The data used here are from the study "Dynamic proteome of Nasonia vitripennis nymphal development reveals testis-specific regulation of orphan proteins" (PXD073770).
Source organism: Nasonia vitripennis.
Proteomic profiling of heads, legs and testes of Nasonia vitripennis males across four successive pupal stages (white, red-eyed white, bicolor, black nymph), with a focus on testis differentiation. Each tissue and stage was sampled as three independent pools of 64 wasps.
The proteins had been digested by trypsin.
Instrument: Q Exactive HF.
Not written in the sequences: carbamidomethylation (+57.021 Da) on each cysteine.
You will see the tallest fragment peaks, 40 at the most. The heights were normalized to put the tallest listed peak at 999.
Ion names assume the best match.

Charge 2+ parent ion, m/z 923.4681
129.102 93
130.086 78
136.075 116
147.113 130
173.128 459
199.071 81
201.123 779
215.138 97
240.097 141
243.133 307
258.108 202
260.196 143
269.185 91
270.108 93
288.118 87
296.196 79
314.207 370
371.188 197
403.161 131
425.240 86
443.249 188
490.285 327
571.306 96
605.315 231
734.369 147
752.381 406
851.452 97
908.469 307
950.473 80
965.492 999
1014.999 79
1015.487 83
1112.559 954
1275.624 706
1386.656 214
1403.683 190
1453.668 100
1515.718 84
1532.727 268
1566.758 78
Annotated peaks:
- y1 +K, 147.113
- y2 +L, 260.196
- y4 +TE, 490.285
- y5 +D, 605.315
- y6 +F, 752.381
- y7 +V, 851.452
- y8 +G, 908.469
- y9 +G, 965.492
- y10 +F, 1112.559
- y11 +Y, 1275.624
- y12 +Q, 1403.683
- y13 +E, 1532.727
- b2 +SL, 201.123
- b3 +I, 314.207
- b4 +E, 443.249
- b5 +Q, 571.306
- b6 +Y, 734.369
- y1-H2O, 129.102
- y1-NH3, 130.086
- y12-NH3, 1386.656
- b3-H2O, 296.196
- b4-H2O, 425.240
- a2, 173.128
- int IE-CO, 215.138
- int EQ-H2O, 240.097
- int IE, 243.133
- int EQ, 258.108
- imm Y, 136.075
Proposed sequence: SLIEQYFGGVFDTELK
Certainty: confident, 99%
Other candidates: -
Error: +1.1 ppm; Bond coverage: 13 of 15